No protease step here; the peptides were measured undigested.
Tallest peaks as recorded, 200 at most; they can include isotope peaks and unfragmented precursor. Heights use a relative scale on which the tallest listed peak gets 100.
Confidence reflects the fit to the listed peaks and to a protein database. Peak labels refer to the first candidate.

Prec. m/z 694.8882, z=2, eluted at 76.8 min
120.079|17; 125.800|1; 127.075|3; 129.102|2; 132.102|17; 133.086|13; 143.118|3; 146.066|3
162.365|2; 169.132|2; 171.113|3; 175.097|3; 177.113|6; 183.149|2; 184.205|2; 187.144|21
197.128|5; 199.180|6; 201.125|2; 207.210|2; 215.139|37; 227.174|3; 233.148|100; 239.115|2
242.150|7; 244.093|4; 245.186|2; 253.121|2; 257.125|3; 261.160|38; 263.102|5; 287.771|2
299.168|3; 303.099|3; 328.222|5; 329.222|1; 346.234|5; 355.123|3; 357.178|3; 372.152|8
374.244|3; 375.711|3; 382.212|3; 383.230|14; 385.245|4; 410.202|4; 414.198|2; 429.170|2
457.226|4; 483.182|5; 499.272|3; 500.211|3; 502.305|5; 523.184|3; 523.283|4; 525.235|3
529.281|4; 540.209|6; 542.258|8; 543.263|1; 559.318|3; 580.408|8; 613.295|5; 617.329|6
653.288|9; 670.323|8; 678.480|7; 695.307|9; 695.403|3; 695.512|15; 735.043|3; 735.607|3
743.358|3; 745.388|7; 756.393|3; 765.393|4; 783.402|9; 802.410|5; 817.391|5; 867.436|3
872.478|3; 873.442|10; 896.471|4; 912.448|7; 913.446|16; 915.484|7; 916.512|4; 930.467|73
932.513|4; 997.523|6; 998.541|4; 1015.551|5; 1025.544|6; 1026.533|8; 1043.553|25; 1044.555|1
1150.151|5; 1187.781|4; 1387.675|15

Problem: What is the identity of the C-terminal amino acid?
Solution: That is leucine or isoleucine (L/I).

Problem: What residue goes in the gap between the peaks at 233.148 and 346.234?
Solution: A difference of 113.086 is observed; it matches leucine or isoleucine (L/I), residue mass 113.084.

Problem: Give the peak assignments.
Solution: 233.148 (y2), 930.467 (b8), 261.160 (b2), 215.139 (y2-H2O), 1043.553 (b9), 132.102 (y1), 120.079 (F immonium), 913.446 (b8-NH3), 873.442 (b7), 1026.533 (b9-NH3), 372.152 (internal QDQ), 242.150 (internal IQ), 745.388 (b6), 1025.544 (b9-H2O), 199.180 (internal LI-CO), 997.523 (y9-H2O), 617.329 (b5), 328.222 (y3-H2O), 502.305 (b4), 346.234 (y3), 1015.551 (y9), 244.093 (internal QD), 385.245 (internal GLIT), 374.244 (b3), 227.174 (internal LI), 171.113 (internal GL), 143.118 (internal GL-CO), 257.125 (internal QQ), 357.178 (internal IQD), 500.211 (internal QDQQ), 429.170 (internal DQQG), 329.222 (y3-H2O isotope), 1044.555 (b9 isotope)

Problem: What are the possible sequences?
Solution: FLIQDQQGLITL, 99%

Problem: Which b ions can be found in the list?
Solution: b2, b3, b4, b5, b6, b7, b8 and b9.

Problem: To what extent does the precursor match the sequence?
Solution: Theory gives m/z 694.8928; the error is then -6.7 ppm.

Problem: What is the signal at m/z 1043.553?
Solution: That peak, m/z 1043.553, is b9: the first 9 residues (FLIQDQQGL), charge 1+.

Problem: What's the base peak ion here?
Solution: What appears at m/z 233.148 is y2, namely the last 2 residues (TL), charge 1+.